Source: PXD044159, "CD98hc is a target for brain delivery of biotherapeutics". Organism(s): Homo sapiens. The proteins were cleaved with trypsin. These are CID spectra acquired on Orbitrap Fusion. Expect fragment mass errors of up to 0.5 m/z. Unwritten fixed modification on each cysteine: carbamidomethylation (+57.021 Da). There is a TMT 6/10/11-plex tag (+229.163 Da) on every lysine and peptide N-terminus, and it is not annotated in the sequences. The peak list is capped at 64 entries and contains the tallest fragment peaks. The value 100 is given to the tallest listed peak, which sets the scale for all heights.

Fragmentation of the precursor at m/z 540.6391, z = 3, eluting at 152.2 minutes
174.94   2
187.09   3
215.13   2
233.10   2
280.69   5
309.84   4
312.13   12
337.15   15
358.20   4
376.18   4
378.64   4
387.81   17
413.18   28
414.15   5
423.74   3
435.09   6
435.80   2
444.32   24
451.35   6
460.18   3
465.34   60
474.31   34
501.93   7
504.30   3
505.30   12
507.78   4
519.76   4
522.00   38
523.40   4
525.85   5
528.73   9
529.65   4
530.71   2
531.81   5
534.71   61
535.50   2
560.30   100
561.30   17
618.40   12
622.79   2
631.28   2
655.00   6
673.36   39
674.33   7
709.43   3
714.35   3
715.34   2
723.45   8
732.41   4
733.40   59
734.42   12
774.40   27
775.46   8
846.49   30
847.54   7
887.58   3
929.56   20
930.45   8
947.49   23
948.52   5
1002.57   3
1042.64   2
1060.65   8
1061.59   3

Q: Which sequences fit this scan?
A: QFLDLTLFTHR
Certainty: 99%

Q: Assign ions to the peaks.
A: y4 2+ 280.69, y2 312.13, y5 2+ 337.15, b1 358.20, y6 2+ 387.81, y3 413.18, y3 isotope 414.15, b5 2+ 423.74, y7 2+ 444.32, b6-H2O 2+ 465.34, b6 2+ 474.31, y8 2+ 501.93, b2 505.30, b7-H2O 2+ 522.00, p-H2O 3+ 534.71, y4 560.30, y4 isotope 561.30, b3 618.40, b9 2+ 655.00, y5 673.36, y5 isotope 674.33, b10 2+ 723.45, b4 733.40, b4 isotope 734.42, y6 774.40, y6 isotope 775.46, b5 846.49, b5 isotope 847.54, y7 887.58, b6-H2O 929.56, b6-H2O isotope 930.45, b6 947.49, b6 isotope 948.52, y8 1002.57, b7-H2O 1042.64, b7 1060.65, b7 isotope 1061.59